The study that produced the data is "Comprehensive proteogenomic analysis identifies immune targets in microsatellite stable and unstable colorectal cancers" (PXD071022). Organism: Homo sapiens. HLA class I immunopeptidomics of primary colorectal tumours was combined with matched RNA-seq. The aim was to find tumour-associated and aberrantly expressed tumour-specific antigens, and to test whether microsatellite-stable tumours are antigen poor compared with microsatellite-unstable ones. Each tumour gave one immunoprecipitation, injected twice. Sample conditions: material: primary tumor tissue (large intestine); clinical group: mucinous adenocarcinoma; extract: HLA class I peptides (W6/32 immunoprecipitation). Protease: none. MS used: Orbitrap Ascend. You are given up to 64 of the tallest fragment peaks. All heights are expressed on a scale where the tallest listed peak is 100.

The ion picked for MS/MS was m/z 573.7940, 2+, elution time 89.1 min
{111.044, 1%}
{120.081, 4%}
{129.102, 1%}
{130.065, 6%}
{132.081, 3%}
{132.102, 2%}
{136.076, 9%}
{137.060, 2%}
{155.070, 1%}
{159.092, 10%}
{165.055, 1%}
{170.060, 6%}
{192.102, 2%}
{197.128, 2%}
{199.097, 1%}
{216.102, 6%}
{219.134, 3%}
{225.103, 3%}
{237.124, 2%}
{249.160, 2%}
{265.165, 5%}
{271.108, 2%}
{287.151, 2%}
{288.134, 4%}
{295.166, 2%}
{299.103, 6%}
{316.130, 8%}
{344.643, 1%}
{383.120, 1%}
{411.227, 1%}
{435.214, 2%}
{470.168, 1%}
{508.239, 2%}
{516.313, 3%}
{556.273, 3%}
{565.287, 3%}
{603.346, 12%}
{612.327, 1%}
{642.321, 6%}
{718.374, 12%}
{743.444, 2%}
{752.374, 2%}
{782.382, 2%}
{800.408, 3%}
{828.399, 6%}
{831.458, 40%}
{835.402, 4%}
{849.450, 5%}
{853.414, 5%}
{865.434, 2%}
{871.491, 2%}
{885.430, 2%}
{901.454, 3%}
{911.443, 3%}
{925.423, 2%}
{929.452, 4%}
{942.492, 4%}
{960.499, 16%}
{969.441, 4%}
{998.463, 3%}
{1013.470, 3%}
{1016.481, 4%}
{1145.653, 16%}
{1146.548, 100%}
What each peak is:
132.102: y1 +I
516.313: y4 +VRE
603.346: y5 +S
718.374: y6 +D
831.458: y7 +L
960.499: y8 +E
316.130: b2 +WE
942.492: y8-H2O
435.214: b7-NH3(2+)
998.463: b8-NH3
288.134: a2
159.092: imm W
Peptide: WELDSVREI, near certain, 99%
Mods: none
Calculated monoisotopic mass: 1145.5717 Da
Precursor mass error: +1.5 ppm
Matched intensity: 30%
Bonds covered: 6 of 8
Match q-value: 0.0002
Protein: Tryptophan 2,3-dioxygenase (TDO2, P48775)
Taxon: Homo sapiens